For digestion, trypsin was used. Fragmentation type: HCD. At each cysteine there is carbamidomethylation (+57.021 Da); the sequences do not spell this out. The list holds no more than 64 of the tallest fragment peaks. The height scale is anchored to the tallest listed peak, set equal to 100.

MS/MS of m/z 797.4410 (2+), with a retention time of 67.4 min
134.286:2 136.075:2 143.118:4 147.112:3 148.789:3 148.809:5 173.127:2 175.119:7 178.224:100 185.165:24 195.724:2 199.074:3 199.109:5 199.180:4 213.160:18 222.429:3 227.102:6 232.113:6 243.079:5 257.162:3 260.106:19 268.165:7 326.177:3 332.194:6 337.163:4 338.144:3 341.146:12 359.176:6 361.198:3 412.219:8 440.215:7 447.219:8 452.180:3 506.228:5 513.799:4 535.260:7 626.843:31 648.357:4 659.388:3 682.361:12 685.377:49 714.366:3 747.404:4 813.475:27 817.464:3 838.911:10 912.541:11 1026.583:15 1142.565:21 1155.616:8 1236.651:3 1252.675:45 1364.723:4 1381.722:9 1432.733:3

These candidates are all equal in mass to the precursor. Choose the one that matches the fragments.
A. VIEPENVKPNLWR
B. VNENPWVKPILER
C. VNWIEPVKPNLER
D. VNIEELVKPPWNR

Answer: A

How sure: very high
Peak annotations: 175.119 [y1+], 185.165 [a2+], 199.109 [internal EP-CO], 213.160 [b2+], 227.102 [internal EP], 341.146 [internal PEN], 361.198 [y2+], 440.215 [internal PENV], 513.799 [y8++], 626.843 [y10++], 682.361 [y11-H2O++], 685.377 [y5+], 813.475 [y6+], 912.541 [y7+], 1026.583 [y8+], 1155.616 [y9+], 1252.675 [y10+], 1381.722 [y11+]